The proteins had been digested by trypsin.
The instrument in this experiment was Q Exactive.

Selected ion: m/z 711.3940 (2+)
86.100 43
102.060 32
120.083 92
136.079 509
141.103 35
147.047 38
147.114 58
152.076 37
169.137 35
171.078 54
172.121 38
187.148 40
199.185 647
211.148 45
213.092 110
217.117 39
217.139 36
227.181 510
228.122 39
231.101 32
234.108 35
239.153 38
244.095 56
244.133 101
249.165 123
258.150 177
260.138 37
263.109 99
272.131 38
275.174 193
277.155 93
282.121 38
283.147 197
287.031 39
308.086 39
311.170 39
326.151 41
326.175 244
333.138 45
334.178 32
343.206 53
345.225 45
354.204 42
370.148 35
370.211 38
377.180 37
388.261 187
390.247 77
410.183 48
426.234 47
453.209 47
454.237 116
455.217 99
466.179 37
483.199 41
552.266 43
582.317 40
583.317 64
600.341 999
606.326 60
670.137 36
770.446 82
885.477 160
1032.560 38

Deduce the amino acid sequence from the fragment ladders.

A precursor at m/z 711.3940 with charge 2+ means a neutral mass of 1420.773 Da.

Reading from the C-terminal end, the y series starts at water plus a proton (19.018):
y1 147.114: +128.096 = K
y2 275.174: +128.060 = Q
y3 388.261: +113.087 = L/I
y5 600.341: +212.080 = possibly D + P (order not shown)
y7 770.446: +170.105 = possibly A + V, or G + L/I (order not shown)
y8 885.477: +115.031 = D
y9 1032.560: +147.083 = F
What is left from the last y ion to MH+: 389.22 = an unresolved gap

b series, N-terminal end first, starting from the mass of a proton (1.007):
b2 227.181: +226.174 = a mass that would fit L/I + L/I
b3 390.247: +163.066 = Y

What the steps support is [gap 226.174]YFD[gap 170.105][gap 212.080]LQK; they leave the rest open. L is written for L/I.

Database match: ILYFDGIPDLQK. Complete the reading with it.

The gap of 226.174 is IL, calculated 226.168.
The gap of 170.105 is GI, calculated 170.106.
The gap of 212.080 is PD, calculated 212.080.
Whole peptide: calculated 1420.760 Da, measured 1420.773.

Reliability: near certain, 99%
Interpreted peaks:
- a1, 86.10
- imm. F, 120.08
- imm. Y, 136.08
- y1, 147.11
- a2, 199.19
- int. IP, 211.15
- int. PD, 213.09
- b2, 227.18
- int. LY-28, 249.17
- y2-17, 258.15
- int. FD, 263.11
- y2, 275.17
- int. LY, 277.16
- int. IPD, 326.18
- y3, 388.26
- b3, 390.25
- int. PDLQ, 454.24
- int. YFDG, 483.20
- y5-18, 582.32
- y5-17, 583.32
- y5, 600.34
- y7, 770.45
- y8, 885.48
- y9, 1032.56